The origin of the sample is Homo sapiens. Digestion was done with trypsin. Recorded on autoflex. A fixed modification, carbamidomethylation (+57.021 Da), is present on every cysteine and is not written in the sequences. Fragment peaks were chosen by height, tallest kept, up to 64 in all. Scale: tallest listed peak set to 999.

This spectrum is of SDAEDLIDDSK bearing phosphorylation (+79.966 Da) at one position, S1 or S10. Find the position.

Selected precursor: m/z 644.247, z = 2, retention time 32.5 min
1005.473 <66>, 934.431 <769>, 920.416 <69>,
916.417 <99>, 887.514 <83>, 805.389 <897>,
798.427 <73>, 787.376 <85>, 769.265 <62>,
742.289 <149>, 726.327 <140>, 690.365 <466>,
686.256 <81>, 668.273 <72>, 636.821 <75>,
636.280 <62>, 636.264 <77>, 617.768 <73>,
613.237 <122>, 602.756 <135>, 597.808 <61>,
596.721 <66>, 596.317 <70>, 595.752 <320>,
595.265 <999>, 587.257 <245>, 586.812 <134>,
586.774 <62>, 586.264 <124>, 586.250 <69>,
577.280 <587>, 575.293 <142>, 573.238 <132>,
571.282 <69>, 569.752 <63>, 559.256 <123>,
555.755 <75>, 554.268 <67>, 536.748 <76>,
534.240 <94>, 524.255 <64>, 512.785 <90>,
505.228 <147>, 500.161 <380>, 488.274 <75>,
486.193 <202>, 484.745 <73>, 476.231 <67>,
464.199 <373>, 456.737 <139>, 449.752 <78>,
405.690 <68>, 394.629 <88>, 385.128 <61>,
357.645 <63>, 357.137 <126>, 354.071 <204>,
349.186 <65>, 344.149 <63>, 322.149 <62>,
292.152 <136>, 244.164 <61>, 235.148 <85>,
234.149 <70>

Localization to S1 is in line with y5 at 577.280, y7 at 805.389 and y8 at 934.431; localization to S10 is not. The modification is assigned to S1: S(+79.97)DAEDLIDDSK.

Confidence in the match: 99%
Assigned peaks:
234.149,y2
354.071,b3
385.128,b4-H3PO4
464.199,y4
500.161,b5-H3PO4
577.280,y5
595.265,prec-H3PO4 2+
613.237,b6-H3PO4
690.365,y6
726.327,b7-H3PO4
787.376,y7-H2O
805.389,y7
916.417,y8-H2O
934.431,y8
1005.473,y9